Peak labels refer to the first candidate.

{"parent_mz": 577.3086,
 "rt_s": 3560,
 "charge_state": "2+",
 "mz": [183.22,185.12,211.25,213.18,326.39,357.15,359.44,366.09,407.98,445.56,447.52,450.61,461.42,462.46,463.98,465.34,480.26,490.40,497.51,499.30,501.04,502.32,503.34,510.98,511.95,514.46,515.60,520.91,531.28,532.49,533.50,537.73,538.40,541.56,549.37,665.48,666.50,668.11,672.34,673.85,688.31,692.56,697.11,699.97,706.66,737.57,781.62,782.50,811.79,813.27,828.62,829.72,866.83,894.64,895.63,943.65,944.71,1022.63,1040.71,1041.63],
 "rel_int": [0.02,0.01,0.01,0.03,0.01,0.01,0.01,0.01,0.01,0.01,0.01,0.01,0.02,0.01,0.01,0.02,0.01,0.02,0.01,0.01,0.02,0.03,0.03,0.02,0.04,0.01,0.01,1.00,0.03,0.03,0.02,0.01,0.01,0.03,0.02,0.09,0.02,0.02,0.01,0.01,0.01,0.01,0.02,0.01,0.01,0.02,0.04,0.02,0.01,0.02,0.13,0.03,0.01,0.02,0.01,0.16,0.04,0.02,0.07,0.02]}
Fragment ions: 502.32 is y4, 665.48 is y5, 828.62 is y6, 943.65 is y7, 1040.71 is y8, 520.91 is y8++, 781.62 is b6, 511.95 is y8-H2O++, 461.42 is a4, 666.50 is y5 iso1, 782.50 is b6 iso1, 829.72 is y6 iso1, 944.71 is y7 iso1, 1041.63 is y8 iso1
Peptide call: LPDYYEIIK
How sure: high, 99%
Modifications: none | Elemental formula: C56H84N10O16 | Precursor mass error: -3.5 ppm | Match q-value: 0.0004 | Order taken from the database: I7-K9

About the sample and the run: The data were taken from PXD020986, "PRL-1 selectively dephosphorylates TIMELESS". In terms of species, the sample is from Drosophila melanogaster. Experimental condition: strain: S2; material: cells, immunoprecipitated gel band. Proteolysis: trypsin. Spectra were acquired by CID fragmentation; the instrument was LTQ Orbitrap Elite. Expect fragment mass errors of up to 0.5 m/z.